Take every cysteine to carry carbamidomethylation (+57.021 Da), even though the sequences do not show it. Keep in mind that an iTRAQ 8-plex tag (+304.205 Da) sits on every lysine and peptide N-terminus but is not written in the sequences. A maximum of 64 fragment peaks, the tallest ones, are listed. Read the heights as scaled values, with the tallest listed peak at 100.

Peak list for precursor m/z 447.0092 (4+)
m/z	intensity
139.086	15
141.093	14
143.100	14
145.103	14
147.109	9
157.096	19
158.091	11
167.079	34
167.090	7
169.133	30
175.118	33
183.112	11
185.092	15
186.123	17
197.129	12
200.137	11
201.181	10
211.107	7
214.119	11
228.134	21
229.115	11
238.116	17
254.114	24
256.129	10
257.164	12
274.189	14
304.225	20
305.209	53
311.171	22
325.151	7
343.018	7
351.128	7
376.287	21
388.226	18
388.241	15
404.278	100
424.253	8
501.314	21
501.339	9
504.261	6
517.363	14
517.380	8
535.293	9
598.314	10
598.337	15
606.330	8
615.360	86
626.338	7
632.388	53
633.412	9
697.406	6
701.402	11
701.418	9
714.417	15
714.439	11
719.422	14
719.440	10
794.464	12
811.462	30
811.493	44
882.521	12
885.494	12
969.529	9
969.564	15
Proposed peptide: VLDSPSAPVNLNVR [99%]
Modifications: only the fixed ones | Formula: C71[13C]7H133N22[15N]O24 | Theoretical neutral mass: 1784.0099 Da | Mass error: -1.2 ppm | Bonds covered: 13 of 13 | Protein's organism: Felis catus
Ions assigned:
139.086	15	?
141.093	14	?
143.100	14	?
145.103	14	?
147.109	9	?
157.096	19	internal SP-CO
158.091	11	y1-NH3
167.079	34	?
167.090	7	?
169.133	30	internal PV-CO
175.118	33	y1
183.112	11	?
185.092	15	internal SP
186.123	17	internal VN-CO
197.129	12	internal PV
200.137	11	internal NL-CO
201.181	10	?
211.107	7	?
214.119	11	internal VN
228.134	21	internal NL
229.115	11	internal LD
238.116	17	internal PSA-H2O
254.114	24	?
256.129	10	internal PSA
257.164	12	y2-NH3
274.189	14	y2
304.225	20	?
305.209	53	tag ion
311.171	22	internal PVN
325.151	7	?
343.018	7	?
351.128	7	?
376.287	21	a1
388.226	18	y3
388.241	15	?
404.278	100	b1
424.253	8	internal PVNL
501.314	21	y4
501.339	9	?
504.261	6	?
517.363	14	b2
517.380	8	?
535.293	9	?
598.314	10	?
598.337	15	y5-NH3
606.330	8	?
615.360	86	y5
626.338	7	?
632.388	53	b3
633.412	9	?
697.406	6	y6-NH3
701.402	11	?
701.418	9	b4-H2O
714.417	15	y6
714.439	11	?
719.422	14	b4
719.440	10	?
794.464	12	y7-NH3
811.462	30	?
811.493	44	y7
882.521	12	y8
885.494	12	b6-H2O
969.529	9	?
969.564	15	y9

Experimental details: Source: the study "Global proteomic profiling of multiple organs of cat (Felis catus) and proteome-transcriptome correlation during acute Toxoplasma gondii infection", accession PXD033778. Organism(s): Felis catus. Sample details: time: 7 days post-infection. Proteins were subjected to digestion with trypsin. What were the spectra measured on? TripleTOF 5600.